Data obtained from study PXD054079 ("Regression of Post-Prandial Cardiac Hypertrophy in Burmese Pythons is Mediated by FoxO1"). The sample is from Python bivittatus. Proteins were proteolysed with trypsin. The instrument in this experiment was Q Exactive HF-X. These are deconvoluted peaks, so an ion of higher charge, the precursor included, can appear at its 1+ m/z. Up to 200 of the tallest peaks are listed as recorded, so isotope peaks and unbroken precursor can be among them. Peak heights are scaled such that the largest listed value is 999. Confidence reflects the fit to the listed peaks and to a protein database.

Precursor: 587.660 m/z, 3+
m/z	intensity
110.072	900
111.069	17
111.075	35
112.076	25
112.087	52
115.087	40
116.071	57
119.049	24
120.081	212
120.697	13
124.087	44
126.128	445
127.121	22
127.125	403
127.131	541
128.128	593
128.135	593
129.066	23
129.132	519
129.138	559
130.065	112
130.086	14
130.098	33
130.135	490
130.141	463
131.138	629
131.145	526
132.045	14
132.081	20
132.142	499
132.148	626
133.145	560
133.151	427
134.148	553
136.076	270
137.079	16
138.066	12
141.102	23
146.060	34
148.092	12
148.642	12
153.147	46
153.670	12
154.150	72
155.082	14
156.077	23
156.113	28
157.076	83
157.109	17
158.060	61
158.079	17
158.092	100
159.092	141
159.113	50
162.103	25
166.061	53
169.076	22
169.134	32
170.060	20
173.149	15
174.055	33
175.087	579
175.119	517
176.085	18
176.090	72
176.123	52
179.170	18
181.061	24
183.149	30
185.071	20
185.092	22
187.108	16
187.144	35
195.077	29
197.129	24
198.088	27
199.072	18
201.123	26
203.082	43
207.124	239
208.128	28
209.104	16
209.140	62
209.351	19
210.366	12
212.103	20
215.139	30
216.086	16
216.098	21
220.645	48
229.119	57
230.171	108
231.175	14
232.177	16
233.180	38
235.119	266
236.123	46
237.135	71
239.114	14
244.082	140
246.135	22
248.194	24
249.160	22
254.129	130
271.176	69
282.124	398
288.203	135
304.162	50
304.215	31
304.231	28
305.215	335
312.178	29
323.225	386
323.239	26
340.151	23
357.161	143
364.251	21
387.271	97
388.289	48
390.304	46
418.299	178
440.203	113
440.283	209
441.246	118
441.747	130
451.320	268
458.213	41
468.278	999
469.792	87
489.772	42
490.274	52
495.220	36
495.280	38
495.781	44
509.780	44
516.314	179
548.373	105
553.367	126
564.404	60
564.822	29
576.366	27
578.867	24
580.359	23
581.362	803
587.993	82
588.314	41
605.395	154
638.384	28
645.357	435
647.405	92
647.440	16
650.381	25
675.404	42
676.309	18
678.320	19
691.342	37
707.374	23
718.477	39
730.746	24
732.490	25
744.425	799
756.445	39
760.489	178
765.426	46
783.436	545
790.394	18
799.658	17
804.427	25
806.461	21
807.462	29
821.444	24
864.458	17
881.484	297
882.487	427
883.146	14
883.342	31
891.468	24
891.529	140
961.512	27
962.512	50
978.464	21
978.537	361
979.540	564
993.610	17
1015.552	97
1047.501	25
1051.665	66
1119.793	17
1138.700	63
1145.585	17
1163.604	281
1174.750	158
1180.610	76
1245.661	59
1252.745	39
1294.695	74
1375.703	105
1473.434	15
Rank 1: (+304.21)-YLW(+15.99)PHVEEVLR, probability 90%
Modifications: a TMTpro tag on the N-terminus and oxidation on W3; Monoisotopic mass: 1759.9582 Da; Intensity explained: 67%; Bond coverage: 10 of 10; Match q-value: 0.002; Source protein: Cytochrome b-c1 complex subunit 7 (LOC103067615, A0A9F2NWJ1); Taxon: Python bivittatus; Residues the ladder does not order: none
Ion assignments: y1+ at 175.119, y2+ at 288.203, y3+ at 387.271, y4+ at 516.314, y5+ at 645.357, y6+ at 744.425, y7+ at 881.484, y7++ at 441.246, y8+ at 978.537, y8++ at 489.772, y9+ at 1180.610, b1+ at 468.278, b2+ at 581.362, b3+ at 783.436, b7+ at 1245.661, y1-H2O+ at 157.109, y1-NH3+ at 158.092, y2-NH3+ at 271.176, y7-NH3+ at 864.458, y8-NH3+ at 961.512, b3-H2O+ at 765.426, a1+ at 440.283, a2+ at 553.367, internal VE-CO at 201.123, internal PH-CO at 207.124, internal HV-CO at 209.140, internal VE at 229.119, internal PH at 235.119, internal HV at 237.135, internal HVEE at 495.220, internal PHVEEV at 691.342, immonium H at 110.072, immonium R-NH3 at 112.087, immonium Y at 136.076, immonium W at 159.092, cleaved tag at 305.215, tag reporter at 126.128, tag reporter at 127.121, tag reporter at 127.125, tag reporter at 127.131, tag reporter at 128.128, tag reporter at 128.135, tag reporter at 129.132, tag reporter at 129.138, tag reporter at 130.135, tag reporter at 130.141, tag reporter at 131.138, tag reporter at 131.145, tag reporter at 132.142, tag reporter at 132.148, tag reporter at 133.145, tag reporter at 133.151, tag reporter at 134.148, immonium H 13C at 111.075, immonium Y 13C at 137.079, y1+ 13C at 176.123, internal PH-CO 13C at 208.128, internal PH 13C at 236.123, y7++ 13C at 441.747, y8++ 13C at 490.274